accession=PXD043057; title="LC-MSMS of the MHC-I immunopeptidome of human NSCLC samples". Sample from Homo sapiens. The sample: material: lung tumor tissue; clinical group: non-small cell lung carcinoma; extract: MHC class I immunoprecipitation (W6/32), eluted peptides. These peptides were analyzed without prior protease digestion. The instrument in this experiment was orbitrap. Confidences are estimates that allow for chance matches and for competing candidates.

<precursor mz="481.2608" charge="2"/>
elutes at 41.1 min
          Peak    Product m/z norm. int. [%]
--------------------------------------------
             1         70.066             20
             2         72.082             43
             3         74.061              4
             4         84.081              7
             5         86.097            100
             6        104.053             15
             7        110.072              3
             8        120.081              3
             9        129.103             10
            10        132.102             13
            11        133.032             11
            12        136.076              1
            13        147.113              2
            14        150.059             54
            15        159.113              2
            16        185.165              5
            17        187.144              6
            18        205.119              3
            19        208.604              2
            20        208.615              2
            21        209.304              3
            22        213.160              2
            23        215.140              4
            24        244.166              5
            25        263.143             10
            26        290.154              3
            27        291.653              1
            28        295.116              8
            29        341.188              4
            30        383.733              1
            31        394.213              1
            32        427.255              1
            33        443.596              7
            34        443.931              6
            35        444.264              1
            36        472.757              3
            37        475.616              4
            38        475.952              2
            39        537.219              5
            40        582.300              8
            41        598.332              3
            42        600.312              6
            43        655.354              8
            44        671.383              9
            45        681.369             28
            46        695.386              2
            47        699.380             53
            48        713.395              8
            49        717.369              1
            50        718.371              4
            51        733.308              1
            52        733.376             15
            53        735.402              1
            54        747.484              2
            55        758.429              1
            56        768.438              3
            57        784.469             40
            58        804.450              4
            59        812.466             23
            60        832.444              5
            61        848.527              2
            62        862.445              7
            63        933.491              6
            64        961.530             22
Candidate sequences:
- VPRSGTTLM - good
Modifications: none | Calculated monoisotopic mass: 960.5063 Da | Intensity explained: 66% | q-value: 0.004 | Observed mass: 960.507 Da | Order not shown by the fragments: P2-T6
Fragment ions: Imm-P = 70.066, Imm-V = 72.082, Imm-T = 74.061, Imm-L/I = 86.097, Imm-M = 104.053, y1 = 150.059, int. TL-CO = 187.144, int. TL = 215.140, y2 = 263.143, b7-H2O++ = 341.188, b6 = 598.332, int. PRSGTT = 600.312, a7 = 671.383, b7-H2O = 681.369, b7 = 699.380, a8 = 784.469, b8 = 812.466, y8 = 862.445